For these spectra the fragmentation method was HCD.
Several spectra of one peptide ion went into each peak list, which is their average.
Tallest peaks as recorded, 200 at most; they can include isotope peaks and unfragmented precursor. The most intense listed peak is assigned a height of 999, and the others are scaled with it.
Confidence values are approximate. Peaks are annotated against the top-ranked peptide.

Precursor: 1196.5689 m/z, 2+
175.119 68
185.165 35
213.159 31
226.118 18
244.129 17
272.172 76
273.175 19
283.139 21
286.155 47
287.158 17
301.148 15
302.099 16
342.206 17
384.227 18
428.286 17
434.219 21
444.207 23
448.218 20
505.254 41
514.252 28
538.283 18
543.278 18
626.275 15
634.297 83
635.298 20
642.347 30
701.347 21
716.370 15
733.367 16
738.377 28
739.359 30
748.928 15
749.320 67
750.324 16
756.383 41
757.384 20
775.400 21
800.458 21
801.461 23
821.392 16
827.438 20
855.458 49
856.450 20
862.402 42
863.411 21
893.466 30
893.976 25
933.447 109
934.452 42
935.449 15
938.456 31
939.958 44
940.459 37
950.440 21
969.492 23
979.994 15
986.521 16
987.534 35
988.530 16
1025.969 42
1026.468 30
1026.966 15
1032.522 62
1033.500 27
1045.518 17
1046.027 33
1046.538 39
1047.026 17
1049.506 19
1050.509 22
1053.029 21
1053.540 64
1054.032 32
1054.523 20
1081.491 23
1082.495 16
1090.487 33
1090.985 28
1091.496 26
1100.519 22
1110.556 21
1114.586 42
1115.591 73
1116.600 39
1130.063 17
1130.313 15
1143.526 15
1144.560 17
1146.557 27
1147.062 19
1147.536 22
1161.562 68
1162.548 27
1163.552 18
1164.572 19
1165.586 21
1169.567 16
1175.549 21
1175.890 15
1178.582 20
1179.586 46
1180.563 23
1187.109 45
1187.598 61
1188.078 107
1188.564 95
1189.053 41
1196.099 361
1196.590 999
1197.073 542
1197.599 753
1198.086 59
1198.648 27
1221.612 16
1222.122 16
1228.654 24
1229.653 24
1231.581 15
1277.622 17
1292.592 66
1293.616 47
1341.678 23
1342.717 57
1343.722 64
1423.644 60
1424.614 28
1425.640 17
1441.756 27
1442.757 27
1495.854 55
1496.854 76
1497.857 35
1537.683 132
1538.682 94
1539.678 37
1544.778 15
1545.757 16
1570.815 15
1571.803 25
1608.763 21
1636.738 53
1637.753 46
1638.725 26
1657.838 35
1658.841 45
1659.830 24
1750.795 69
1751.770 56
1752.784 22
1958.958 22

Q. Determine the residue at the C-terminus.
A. The residue is arginine (R).

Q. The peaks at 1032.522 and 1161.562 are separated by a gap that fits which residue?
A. The gap comes to 129.040. The residue that fits is glutamate (E), residue mass 129.043.

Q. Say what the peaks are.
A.
- y1+, 175.119
- y3+, 434.219
- y4+, 505.254
- y5+, 634.297
- y6+, 749.320
- y7+, 862.402
- y8+, 933.447
- y9+, 1032.522
- y10+, 1161.562
- y11+, 1292.592
- y12+, 1423.644
- y13+, 1537.683
- y14+, 1636.738
- y15+, 1750.795
- y16++, 939.958
- y18++, 1025.969
- y19++, 1090.487
- b2+, 213.159
- b3+, 342.206
- b5+, 514.252
- b6+, 642.347
- b7+, 756.383
- b8+, 855.458
- b9+, 969.492
- b10+, 1100.519
- b11+, 1231.581
- b18+, 1958.958
- y10-H2O+, 1143.526
- y19-H2O++, 1081.491
- b7-H2O+, 738.377
- b7-NH3+, 739.359
- a2+, 185.165
- p-NH3++, 1188.078
- int DK, 244.129
- int GDK, 301.148
- int EGD, 302.099
- y5+ isotope, 635.298
- y6+ isotope, 750.324
- b7+ isotope, 757.384
- b8+ isotope, 856.450
- y7+ isotope, 863.411
- y8+ isotope, 934.452
- y8+ 2nd isotope, 935.449
- y16++ isotope, 940.459
- y18++ isotope, 1026.468
- y18++ 2nd isotope, 1026.966
- y19++ isotope, 1090.985
- y19++ 2nd isotope, 1091.496
- y10+ isotope, 1162.548
- y10+ 2nd isotope, 1163.552
- y10+ 3rd isotope, 1164.572
- p-NH3++ isotope, 1188.564
- p-NH3++ 2nd isotope, 1189.053
- y11+ isotope, 1293.616
- y13+ isotope, 1538.682
- y13+ 2nd isotope, 1539.678
- y14+ isotope, 1637.753
- y15+ isotope, 1751.770
- y15+ 2nd isotope, 1752.784

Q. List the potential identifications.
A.
- VIEGDKNVNMMEVAIDEAC[Carbamidomethyl]VR 0.99

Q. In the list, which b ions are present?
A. b2, b3, b5, b6, b7, b8, b9, b10, b11 and b18.

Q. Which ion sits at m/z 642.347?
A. The annotation at m/z 642.347 is b6+, which stands for the first 6 residues (VIEGDK), charge 1+.

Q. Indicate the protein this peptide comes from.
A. Phosphate-specific transport system accessory protein PhoU (phoU, P0A9K7), residues 54 to 74.